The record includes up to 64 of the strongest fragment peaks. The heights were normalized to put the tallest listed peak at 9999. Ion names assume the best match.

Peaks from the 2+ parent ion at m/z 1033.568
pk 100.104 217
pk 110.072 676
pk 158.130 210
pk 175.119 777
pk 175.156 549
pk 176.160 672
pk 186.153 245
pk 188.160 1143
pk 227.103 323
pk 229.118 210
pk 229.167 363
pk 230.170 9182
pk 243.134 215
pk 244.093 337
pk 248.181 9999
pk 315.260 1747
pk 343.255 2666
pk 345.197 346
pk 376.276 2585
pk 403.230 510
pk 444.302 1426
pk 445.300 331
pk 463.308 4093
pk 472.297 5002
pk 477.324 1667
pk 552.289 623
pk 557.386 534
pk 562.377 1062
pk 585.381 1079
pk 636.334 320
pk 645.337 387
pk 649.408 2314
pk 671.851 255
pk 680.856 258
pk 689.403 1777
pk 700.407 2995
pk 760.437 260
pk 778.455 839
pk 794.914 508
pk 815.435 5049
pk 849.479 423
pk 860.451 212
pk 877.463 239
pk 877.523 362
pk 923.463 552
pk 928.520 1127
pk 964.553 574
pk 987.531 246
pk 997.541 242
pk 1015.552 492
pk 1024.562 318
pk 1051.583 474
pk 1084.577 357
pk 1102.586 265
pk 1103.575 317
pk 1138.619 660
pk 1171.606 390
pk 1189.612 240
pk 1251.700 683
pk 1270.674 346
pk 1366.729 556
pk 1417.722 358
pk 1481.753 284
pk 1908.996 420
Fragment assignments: int. ID 229.118; tag ion 230.170; int. EI 243.134; a1 315.260; b1 343.255; y1 376.276; a2 444.302; y2-H2O 445.300; y2 463.308; b2 472.297; a3 557.386; y3 562.377; b3 585.381; y4 649.408; b4 700.407; y5-H2O 760.437; y5 778.455; b5 815.435; y6 877.523; b6 928.520; y7 964.553; b7-H2O 997.541; b7 1015.552; precursor-H2O^2 1024.562; y8 1051.583; b8-H2O 1084.577; b8 1102.586; y9 1138.619; b9-H2O 1171.606; b9 1189.612; y10 1251.700; b10-H2O 1270.674; y11 1366.729; b11 1417.722; y12 1481.753
Suggested sequence: [+229.1629]-LEIDDLSSSVESVSK[+229.1629]
Confidence: 99%
Modified residues: a TMT 6/10/11-plex tag on the N-terminus and a TMT 6/10/11-plex tag on K15; Explained intensity: 67%; Bonds covered: 14 of 14; Organism: Mus musculus; Observed mass: 2065.121 Da

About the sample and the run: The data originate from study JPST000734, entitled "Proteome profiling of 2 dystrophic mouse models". The sample was obtained from Mus musculus. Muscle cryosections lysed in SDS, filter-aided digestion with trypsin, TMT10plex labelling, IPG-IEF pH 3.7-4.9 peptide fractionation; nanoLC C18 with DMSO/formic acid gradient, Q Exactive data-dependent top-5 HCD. Recorded for this sample: strain: C57BL/6 background; material: tibialis anterior muscle; health: mixed: healthy and Duchenne muscular dystrophy models; time: 80 weeks of age; multiplexed genotypes: wild type, mdx, mdx52 (3 mice each); fraction: IEF fraction 09. Digestion was done with trypsin. Acquisition details: instrument Q Exactive, fragmentation HCD.